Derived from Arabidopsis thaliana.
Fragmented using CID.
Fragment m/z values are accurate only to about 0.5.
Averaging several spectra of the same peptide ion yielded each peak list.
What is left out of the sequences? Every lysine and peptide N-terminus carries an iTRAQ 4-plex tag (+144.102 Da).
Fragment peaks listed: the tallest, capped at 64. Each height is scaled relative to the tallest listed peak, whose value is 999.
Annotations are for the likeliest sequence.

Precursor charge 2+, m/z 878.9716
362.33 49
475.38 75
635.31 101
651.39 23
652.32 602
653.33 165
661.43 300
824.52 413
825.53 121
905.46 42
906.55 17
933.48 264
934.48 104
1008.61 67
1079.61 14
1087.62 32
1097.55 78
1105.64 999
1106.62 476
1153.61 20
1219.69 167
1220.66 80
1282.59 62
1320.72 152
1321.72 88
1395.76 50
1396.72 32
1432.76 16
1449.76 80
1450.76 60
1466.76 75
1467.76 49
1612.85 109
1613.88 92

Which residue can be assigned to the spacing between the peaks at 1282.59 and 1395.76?
The separation is 113.17, consistent with leucine or isoleucine (L/I) at residue mass 113.08.

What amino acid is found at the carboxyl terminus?
That is lysine (K).

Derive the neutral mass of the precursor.
Evaluating 2 × (m/z − 1.00728) gives 1755.929 Da.

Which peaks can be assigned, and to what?
362.33 (y2), 475.38 (y3), 635.31 (b4-NH3), 652.32 (b4), 653.33 (b4 13C), 661.43 (y5), 824.52 (y6), 825.53 (y6 13C), 905.46 (a7), 933.48 (b7), 934.48 (b7 13C), 1008.61 (y8), 1079.61 (b8-NH3), 1087.62 (y9-H2O), 1105.64 (y9), 1106.62 (y9 13C), 1153.61 (b9), 1219.69 (y10), 1220.66 (y10 13C), 1282.59 (b10), 1320.72 (y11), 1321.72 (y11 13C), 1395.76 (b11), 1396.72 (b11 13C), 1432.76 (y12-NH3), 1466.76 (b12), 1467.76 (b12 13C)

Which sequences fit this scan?
YETNPALYGELAK 99%

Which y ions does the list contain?
y2, y3, y5, y6, y8, y9, y10 and y11.

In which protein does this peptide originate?
Beta carbonic anhydrase 1, chloroplastic (BCA1, P27140), residues 144 to 156 (shared; other genes: 1).

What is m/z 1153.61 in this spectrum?
The ion observed at m/z 1153.61 is b9. It represents the first 9 residues (YETNPALYG), charge 1+.

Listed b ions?
b4, b7, b9, b10, b11 and b12.